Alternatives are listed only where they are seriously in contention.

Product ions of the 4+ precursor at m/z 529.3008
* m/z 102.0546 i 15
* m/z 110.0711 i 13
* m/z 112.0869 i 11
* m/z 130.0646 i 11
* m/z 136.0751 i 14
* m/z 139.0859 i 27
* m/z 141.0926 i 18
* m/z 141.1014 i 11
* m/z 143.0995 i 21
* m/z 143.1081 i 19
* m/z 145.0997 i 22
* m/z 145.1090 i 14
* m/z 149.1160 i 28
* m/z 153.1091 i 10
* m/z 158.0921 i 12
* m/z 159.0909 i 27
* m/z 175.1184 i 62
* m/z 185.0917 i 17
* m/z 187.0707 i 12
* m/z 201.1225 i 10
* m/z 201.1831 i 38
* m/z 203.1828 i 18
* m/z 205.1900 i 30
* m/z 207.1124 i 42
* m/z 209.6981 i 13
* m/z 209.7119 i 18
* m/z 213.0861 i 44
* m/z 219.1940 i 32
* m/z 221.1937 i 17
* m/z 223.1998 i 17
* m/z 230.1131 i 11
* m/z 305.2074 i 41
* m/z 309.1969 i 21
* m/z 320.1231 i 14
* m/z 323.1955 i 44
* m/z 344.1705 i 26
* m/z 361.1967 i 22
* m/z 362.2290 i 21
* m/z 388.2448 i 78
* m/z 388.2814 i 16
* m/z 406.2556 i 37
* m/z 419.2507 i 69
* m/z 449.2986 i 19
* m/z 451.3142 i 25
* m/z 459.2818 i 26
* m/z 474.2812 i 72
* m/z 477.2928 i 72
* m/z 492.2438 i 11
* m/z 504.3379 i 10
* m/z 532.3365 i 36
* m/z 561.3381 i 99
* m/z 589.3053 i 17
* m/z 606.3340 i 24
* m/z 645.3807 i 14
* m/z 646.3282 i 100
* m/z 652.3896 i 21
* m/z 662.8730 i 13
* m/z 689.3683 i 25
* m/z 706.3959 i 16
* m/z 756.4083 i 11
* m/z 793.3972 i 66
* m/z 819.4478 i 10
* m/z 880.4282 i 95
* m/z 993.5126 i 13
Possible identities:
  [iTRAQ8plex]-TAPDK[iTRAQ8plex]LSFGDIWR 99%
Mods: an iTRAQ 8-plex tag on the N-terminus and an iTRAQ 8-plex tag on K5; Share of listed intensity explained: 51%; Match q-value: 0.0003
Matched peaks:
| m/z | ion |
|---|---|
| 646.3282 | y5 |
| 561.3381 | b5++ |
| 880.4282 | y7 |
| 474.2812 | y3 |
| 477.2928 | b2 |
| 793.3972 | y6 |
| 175.1184 | y1 |
| 213.0861 | internal-PD |
| 406.2556 | b1 |
| 159.0909 | W immonium |
| 459.2818 | b2-H2O |
| 344.1705 | y2-NH3 |
| 689.3683 | b4 |
| 361.1967 | y2 |
| 652.3896 | b7-H2O++ |
| 449.2986 | a2 |
| 589.3053 | y4 |
| 185.0917 | internal-PD-CO |
| 320.1231 | internal-FGD |
| 645.3807 | internal-PDK[iTRAQ8plex] |
| 993.5126 | y8 |
| 158.0921 | y1-NH3 |
| 112.0869 | R-NH3 immonium |
| 201.1225 | internal-LS |
| 819.4478 | y11++ |

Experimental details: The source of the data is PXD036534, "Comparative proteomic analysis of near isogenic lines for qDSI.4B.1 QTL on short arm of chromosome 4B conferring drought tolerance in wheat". The sample comes from Triticum aestivum. Recorded for this sample: strain: near-isogenic line pair qDSI.4B.1-8; material: flag leaf; time: 7 days after anthesis; fraction: 8. Digestion protease: trypsin. MS used: Q Exactive HF.